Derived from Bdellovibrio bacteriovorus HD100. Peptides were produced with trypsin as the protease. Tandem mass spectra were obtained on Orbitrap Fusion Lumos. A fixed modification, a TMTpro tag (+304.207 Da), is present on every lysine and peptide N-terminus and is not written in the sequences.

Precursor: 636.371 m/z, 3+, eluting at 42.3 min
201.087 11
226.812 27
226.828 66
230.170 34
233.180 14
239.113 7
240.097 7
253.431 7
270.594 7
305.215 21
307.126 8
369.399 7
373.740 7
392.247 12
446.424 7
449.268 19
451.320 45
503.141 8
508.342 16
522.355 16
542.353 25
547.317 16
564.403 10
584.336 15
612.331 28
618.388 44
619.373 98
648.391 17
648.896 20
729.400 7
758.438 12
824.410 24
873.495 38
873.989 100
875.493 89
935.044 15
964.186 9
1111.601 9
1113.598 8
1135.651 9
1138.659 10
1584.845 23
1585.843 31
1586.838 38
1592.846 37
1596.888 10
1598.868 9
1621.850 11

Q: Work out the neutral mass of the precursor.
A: 1906.091 Da, where the mass equals 3 times (m/z − 1.00728).

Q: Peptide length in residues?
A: 9 residues in total.

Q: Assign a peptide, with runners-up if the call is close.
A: SGYPDKEAK - 0.99

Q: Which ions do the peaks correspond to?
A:
451.32  y1
522.36  y2
542.35  y4++
648.39  y6++
758.44  y8++
392.25  b1
449.27  b2
612.33  b3
824.41  b5
584.34  a3
305.22  cleaved tag
648.90  y6++ isotope

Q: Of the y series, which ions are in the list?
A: y1, y2, y4, y6 and y8.

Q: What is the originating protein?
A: Uncharacterized protein (Bd2509, Q6MKA0), residues 128 to 136.